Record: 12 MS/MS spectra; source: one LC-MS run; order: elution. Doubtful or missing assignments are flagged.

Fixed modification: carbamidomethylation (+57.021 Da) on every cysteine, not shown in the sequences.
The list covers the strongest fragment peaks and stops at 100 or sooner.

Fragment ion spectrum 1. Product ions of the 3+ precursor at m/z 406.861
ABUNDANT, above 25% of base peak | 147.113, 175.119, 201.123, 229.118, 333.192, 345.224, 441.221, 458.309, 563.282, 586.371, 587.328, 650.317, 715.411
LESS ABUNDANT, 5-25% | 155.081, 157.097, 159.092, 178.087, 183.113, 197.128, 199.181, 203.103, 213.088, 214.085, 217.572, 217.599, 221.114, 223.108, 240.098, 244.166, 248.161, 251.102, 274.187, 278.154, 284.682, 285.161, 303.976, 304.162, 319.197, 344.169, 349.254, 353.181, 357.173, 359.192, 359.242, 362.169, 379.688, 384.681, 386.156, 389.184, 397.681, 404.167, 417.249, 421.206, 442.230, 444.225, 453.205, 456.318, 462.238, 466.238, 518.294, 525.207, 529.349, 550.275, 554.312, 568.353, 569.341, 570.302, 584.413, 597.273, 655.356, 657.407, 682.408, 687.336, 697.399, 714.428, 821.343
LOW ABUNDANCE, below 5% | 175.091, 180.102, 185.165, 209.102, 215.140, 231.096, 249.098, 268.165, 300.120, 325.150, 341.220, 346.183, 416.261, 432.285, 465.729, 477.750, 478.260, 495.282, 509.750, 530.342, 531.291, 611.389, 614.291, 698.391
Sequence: EALM[+15.9949]AHGFGNR 0.90
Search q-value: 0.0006
Fragment matches: y1+ at 175.119, y6++ at 344.169, y3+ at 346.183, y7++ at 379.688, y8-CH4SO++ at 421.206, y8++ at 453.205, y9-CH4SO++ at 477.750, y9++ at 509.750, y5+ at 550.275, y6+ at 687.336
Likely also present: VGQAVALR [z=2] - b2+ at 157.097, y3+ at 359.242, y4+ at 458.309, y5+ at 529.349, y6+ at 657.407, y7+ at 714.428

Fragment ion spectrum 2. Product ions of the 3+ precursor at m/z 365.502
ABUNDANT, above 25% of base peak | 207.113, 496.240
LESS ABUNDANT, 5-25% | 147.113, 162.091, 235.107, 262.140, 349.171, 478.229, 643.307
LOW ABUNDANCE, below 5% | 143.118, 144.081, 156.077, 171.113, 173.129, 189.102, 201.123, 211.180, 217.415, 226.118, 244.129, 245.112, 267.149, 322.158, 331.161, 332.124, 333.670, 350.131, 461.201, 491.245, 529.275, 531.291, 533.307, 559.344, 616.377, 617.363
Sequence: DQADHFSFK 0.50; DQAHDFSFK 0.05; another sequence or form 0.45
Fragment matches, taking the likeliest candidate: y1+ at 147.113

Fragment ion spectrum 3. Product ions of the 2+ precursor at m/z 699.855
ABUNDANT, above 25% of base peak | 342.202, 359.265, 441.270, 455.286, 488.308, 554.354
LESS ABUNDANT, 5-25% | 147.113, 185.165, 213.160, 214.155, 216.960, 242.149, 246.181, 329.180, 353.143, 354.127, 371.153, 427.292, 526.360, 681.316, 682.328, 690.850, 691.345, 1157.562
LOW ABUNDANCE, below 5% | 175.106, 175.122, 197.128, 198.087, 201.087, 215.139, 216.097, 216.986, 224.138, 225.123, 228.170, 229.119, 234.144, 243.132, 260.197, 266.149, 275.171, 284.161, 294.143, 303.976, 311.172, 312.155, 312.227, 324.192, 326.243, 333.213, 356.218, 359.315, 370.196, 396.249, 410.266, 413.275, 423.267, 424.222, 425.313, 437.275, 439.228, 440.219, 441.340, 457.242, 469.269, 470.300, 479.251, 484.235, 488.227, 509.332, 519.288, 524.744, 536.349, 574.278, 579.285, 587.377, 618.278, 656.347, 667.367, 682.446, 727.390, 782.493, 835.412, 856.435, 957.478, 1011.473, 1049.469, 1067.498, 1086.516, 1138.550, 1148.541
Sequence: QLAETEAHWVSK 0.90
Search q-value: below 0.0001
Fragment matches: y1+ at 147.113, a2+ at 214.155, b2-H2O+ at 224.138, b2-NH3+ at 225.123, y2+ at 234.144, b2+ at 242.149, y3+ at 333.213, b4-H2O+ at 424.222, y8++ at 479.251, y4+ at 519.288, b9-H2O++ at 524.744, b10-H2O++ at 574.278, y10++ at 579.285, b11-NH3++ at 618.278, y5+ at 656.347, prec-H2O++ at 690.850, prec-NH3++ at 691.345, y6+ at 727.390, y7+ at 856.435, y8+ at 957.478, b9-NH3+ at 1049.469, y9+ at 1086.516, b10-NH3+ at 1148.541, y10+ at 1157.562

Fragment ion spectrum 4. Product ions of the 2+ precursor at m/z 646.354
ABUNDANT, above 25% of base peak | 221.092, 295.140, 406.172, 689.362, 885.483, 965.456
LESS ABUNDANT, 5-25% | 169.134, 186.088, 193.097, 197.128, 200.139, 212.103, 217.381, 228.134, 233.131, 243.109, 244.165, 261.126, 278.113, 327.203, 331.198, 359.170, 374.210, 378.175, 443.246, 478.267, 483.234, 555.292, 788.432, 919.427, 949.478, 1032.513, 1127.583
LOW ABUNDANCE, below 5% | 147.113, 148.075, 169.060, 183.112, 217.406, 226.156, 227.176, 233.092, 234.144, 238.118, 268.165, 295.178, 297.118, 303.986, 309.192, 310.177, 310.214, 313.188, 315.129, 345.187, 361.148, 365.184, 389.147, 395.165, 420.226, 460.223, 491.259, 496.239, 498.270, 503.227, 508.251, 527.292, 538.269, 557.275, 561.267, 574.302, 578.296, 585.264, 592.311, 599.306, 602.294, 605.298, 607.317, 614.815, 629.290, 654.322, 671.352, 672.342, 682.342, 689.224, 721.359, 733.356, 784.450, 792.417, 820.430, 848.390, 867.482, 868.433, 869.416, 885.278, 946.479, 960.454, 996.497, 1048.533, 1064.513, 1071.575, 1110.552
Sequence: AADHLVNVEVPK 0.90
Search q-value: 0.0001
Fragment matches: y1+ at 147.113, y2-H2O+ at 226.156, y2+ at 244.165, b4+ at 395.165, b5+ at 508.251, b6+ at 607.317, b7+ at 721.359, y7+ at 784.450, b8+ at 820.430, b9+ at 949.478, b10+ at 1048.533, b11-H2O+ at 1127.583
Likely also present: YGGQPVPNFPSK [z=2] - b2+ at 221.092, y2+ at 234.144, b3+ at 278.113, y3+ at 331.198, b4+ at 406.172, y4+ at 478.267, b5+ at 503.227, y5+ at 592.311, b6+ at 602.294, y6+ at 689.362, y7+ at 788.432, y8+ at 885.483, b9+ at 960.454

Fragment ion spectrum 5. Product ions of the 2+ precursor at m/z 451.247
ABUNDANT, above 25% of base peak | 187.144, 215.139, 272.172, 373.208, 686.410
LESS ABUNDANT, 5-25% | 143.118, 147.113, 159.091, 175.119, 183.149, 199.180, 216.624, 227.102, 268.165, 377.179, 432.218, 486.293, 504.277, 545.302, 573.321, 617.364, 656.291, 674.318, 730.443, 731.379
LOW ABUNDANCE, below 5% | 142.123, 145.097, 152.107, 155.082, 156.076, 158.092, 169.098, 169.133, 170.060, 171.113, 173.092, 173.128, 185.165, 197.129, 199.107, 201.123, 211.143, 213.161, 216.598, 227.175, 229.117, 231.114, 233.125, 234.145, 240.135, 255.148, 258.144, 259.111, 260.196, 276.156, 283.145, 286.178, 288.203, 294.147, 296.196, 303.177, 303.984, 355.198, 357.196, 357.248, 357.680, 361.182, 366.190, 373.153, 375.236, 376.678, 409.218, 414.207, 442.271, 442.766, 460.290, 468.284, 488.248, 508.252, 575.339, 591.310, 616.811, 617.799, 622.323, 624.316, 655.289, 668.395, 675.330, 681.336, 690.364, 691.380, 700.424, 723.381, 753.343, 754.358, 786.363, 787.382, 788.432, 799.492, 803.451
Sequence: GIWLEAGR 0.90
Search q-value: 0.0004
Fragment matches: a2+ at 143.118, y1-NH3+ at 158.092, imm(W) at 159.091, b2+ at 171.113, y1+ at 175.119, y3+ at 303.177, b3+ at 357.196, y6-NH3++ at 357.680, y6++ at 366.190, y4-H2O+ at 414.207, y4+ at 432.218, y5+ at 545.302, y6+ at 731.379
Likely also present: ATLLESIR [z=2] - b2+ at 173.092, y2+ at 288.203, y3+ at 375.236, y4+ at 504.277, y5+ at 617.364, y6+ at 730.443

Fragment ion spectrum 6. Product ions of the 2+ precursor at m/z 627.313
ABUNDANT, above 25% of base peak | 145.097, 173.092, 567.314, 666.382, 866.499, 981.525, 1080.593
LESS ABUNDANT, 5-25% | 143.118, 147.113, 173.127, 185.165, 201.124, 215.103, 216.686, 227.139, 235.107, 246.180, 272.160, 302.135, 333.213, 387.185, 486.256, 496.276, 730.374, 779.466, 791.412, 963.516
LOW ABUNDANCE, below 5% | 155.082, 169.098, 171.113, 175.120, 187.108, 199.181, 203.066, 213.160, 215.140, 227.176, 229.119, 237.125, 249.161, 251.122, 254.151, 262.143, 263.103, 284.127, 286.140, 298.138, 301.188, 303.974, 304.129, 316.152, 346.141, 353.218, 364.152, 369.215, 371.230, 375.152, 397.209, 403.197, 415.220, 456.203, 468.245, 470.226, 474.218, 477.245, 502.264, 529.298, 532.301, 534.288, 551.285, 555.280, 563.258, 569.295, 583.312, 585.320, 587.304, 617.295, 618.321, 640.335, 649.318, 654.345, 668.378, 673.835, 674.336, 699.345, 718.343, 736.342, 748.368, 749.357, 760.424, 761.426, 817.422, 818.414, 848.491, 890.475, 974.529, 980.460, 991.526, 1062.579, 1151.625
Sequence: DFTVNTVAGAMK 0.90
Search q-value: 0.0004
Fragment matches: y1+ at 147.113, a2+ at 235.107, b2+ at 263.103, b3-H2O+ at 346.141, b3+ at 364.152, y5+ at 477.245, y8+ at 791.412, y9+ at 890.475, y10+ at 991.526
Likely also present: TAVDSLVAYSVK [z=2] - b2+ at 173.092, y2+ at 246.180, b3+ at 272.160, y3+ at 333.213, b4+ at 387.185, b5+ at 474.218, y4+ at 496.276, y5+ at 567.314, b6+ at 587.304, y6+ at 666.382, y7+ at 779.466, y8+ at 866.499, y9+ at 981.525, y10+ at 1080.593, y11+ at 1151.625

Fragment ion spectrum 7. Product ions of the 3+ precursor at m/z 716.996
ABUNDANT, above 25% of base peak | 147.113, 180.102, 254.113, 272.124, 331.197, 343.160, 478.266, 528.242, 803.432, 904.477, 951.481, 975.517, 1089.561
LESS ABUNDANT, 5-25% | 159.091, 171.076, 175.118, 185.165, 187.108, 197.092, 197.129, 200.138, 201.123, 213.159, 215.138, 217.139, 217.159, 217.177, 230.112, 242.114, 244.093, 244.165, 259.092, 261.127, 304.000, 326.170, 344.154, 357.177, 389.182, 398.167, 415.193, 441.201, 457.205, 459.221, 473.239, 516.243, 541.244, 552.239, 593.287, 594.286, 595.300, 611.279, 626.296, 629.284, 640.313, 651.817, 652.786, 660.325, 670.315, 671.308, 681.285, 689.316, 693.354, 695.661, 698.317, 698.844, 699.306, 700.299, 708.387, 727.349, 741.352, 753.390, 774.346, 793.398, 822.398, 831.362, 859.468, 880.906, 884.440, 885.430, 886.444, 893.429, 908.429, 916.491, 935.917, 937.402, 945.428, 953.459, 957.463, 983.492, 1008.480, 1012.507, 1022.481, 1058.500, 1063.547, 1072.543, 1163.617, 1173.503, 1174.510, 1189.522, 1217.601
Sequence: IM[+15.9949]QVNGWDMTMVTHDQAR 0.90
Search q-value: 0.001
Fragment matches: imm(W) at 159.091, y1+ at 175.118, b2-CH4SO+ at 197.129, b2+ at 261.127, b3+ at 389.182, y5+ at 626.296, y11++ at 652.786, prec-CH4SO+++ at 695.661, y6+ at 727.349, y13++ at 774.346, y14++ at 831.362, y15++ at 880.906, y16-H2O++ at 935.917, y8+ at 957.463, y9+ at 1058.500, b10-H2O+ at 1174.510, y10+ at 1189.522

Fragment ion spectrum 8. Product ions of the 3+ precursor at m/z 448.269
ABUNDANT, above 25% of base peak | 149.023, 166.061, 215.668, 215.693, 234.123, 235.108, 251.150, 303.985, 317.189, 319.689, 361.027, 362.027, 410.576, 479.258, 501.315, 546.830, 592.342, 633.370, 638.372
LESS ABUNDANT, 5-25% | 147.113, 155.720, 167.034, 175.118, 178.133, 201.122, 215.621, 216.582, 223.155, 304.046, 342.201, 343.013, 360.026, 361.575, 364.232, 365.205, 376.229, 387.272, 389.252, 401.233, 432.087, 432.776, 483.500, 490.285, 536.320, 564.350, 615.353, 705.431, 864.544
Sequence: LHLDLLHNVLR 0.99
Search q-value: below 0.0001
Fragment matches: y1+ at 175.118, a2+ at 223.155, b2+ at 251.150, y5++ at 319.689, int. LDL at 342.201, b3+ at 364.232, y6++ at 376.229, y3+ at 387.272, y10+++ at 410.576, y7++ at 432.776, b4+ at 479.258, y8++ at 490.285, y4+ at 501.315, y9++ at 546.830, a5+ at 564.350, b5+ at 592.342, y10++ at 615.353, y5+ at 638.372, b6+ at 705.431, y7+ at 864.544

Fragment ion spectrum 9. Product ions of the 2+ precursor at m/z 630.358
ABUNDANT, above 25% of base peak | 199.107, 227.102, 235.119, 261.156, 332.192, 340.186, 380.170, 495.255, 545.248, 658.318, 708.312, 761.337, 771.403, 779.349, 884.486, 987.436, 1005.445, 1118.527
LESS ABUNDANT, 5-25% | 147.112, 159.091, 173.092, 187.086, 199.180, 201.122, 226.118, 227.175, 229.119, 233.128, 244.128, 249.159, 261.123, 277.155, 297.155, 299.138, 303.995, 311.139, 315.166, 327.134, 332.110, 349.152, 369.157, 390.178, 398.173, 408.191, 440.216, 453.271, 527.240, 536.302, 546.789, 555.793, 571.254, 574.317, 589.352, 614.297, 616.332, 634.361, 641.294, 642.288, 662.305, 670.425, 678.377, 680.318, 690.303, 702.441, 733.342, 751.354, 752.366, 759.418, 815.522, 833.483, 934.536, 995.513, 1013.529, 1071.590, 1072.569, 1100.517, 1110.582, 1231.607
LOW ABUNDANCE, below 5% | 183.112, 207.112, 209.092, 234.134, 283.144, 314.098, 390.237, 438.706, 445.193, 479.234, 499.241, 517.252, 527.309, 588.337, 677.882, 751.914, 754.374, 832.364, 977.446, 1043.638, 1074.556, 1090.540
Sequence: DTDLLLLTEVK 0.90
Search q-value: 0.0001
Fragment matches: y1+ at 147.112, b3-H2O+ at 314.098, b3+ at 332.110, b4+ at 445.193, y5+ at 589.352, y6+ at 702.441, y7+ at 815.522, y9+ at 1043.638
Likely also present: HPYFYAPELLYYANK [z=3] - b2+ at 235.119, y2+ at 261.156, y3+ at 332.192, y4+ at 495.255, b4+ at 545.248, y5+ at 658.318, b5+ at 708.312, y6+ at 771.403, b6+ at 779.349, y7+ at 884.486, b8+ at 1005.445, y8+ at 1013.529, y9+ at 1110.582, b9+ at 1118.527, b10+ at 1231.607

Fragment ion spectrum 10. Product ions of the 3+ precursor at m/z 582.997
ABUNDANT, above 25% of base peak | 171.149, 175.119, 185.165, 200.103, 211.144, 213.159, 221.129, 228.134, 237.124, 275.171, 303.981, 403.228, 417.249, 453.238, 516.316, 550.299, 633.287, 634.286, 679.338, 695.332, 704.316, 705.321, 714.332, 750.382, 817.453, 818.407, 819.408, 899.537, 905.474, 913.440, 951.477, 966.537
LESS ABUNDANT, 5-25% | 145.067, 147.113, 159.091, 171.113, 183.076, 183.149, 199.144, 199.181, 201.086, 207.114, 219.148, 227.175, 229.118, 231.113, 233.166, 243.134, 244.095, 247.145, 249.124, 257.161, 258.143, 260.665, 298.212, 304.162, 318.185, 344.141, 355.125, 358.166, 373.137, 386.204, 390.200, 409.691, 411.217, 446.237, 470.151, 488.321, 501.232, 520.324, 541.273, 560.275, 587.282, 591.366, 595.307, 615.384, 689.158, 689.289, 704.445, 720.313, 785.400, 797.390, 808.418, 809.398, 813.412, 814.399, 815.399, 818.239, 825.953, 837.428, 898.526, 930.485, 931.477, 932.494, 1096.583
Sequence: VVVFAVQVPLYEQQK 0.99
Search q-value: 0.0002
Fragment matches: y1+ at 147.113, a2+ at 171.149, b2+ at 199.144, y2-H2O+ at 257.161, y2-NH3+ at 258.143, y2+ at 275.171, b3+ at 298.212, y3-NH3+ at 386.204, y3+ at 403.228, y7++ at 453.238, a5+ at 488.321, b5+ at 516.316, b6+ at 615.384, y5+ at 695.332, y6+ at 808.418, y7+ at 905.474
Likely also present: TFVQEDIYAEFVER [z=3] - y1+ at 175.119, b2+ at 249.124, y2+ at 304.162, y4+ at 550.299, y5+ at 679.338, b6+ at 720.313, y7+ at 913.440

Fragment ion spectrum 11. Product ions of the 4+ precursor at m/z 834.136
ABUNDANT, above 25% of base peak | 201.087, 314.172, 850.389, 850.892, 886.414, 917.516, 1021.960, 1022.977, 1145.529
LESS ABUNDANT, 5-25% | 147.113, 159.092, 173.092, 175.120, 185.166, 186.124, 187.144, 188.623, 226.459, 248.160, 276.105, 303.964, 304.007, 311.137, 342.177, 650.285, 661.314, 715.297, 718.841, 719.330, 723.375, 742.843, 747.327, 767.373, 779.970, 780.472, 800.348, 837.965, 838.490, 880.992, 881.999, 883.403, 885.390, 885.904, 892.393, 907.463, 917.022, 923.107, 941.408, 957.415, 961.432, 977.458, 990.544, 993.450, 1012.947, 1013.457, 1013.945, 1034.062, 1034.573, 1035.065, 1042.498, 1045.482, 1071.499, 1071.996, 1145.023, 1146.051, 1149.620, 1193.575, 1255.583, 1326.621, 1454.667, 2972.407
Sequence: AEILGNWNM[+15.9949]FVGSQATNYGEDLTRHHDEL 0.90
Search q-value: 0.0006
Fragment matches: imm(W) at 159.092, a2+ at 173.092, b2+ at 201.087, b3+ at 314.172, y5+ at 650.285, y11++ at 661.314, y12++ at 742.843, b7-NH3+ at 767.373, y14++ at 850.389, y14++ isotope at 850.892, y15++ at 885.904, y15++ isotope at 886.414, y17++ at 993.450, y18-H2O++ at 1012.947, y18-NH3++ at 1013.457, y18++ at 1021.960, b9+ at 1045.482, y19++ at 1071.499, y19++ isotope at 1071.996, y20++ at 1145.023, y20++ isotope at 1145.529

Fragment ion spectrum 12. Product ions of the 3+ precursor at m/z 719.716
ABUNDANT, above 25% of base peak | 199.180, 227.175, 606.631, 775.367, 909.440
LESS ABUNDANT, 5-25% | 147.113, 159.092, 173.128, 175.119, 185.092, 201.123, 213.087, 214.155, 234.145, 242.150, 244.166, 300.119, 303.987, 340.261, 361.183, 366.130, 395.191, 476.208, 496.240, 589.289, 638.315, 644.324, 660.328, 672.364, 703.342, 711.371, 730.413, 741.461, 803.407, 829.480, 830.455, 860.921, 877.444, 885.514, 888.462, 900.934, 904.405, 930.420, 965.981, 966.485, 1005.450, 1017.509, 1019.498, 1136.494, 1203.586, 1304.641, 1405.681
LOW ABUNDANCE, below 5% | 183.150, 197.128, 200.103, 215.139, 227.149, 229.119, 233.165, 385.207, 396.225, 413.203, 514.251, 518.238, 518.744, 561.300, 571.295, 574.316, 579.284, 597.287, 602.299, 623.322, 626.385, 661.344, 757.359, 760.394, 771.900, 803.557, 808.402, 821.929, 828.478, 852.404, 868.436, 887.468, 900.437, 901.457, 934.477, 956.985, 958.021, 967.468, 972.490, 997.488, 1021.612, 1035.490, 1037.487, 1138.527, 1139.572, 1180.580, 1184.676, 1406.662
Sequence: LLLPDSLTTWEIHGM[+15.9949]SLSK 0.99
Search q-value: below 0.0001
Fragment matches: y1+ at 147.113, imm(W) at 159.092, int. SL-CO at 173.128, int. PD-CO at 185.092, int. LT-H2O at 197.128, a2+ at 199.180, int. SL at 201.123, int. PD at 213.087, int. LT at 215.139, b2+ at 227.175, y2+ at 234.145, int. PDS at 300.119, b3+ at 340.261, int. LPDS at 413.203, int. PDSLT at 514.251, y6-CH4SO+ at 574.316, y10++ at 602.299, y16+++ at 606.631, y6+ at 638.315, y17+++ at 644.324, y12++ at 703.342, y7-H2O+ at 757.359, y7+ at 775.367, y14++ at 803.407, y15-NH3++ at 852.404, y15++ at 860.921, y16-CH4SO++ at 877.444, y8+ at 888.462, y16-H2O++ at 900.437, y16-NH3++ at 900.934, y16++ at 909.440, y17-H2O++ at 956.985, y17++ at 965.981, y17++ isotope at 966.485, y9+ at 1017.509, y10+ at 1203.586, y11+ at 1304.641, y12+ at 1405.681

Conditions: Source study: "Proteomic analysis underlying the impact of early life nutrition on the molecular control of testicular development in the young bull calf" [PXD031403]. The material is from Bos taurus. The sample: material: testes parenchyma. The peptides come from proteins digested with trypsin. MS2 spectra: HCD, acquired on Q Exactive.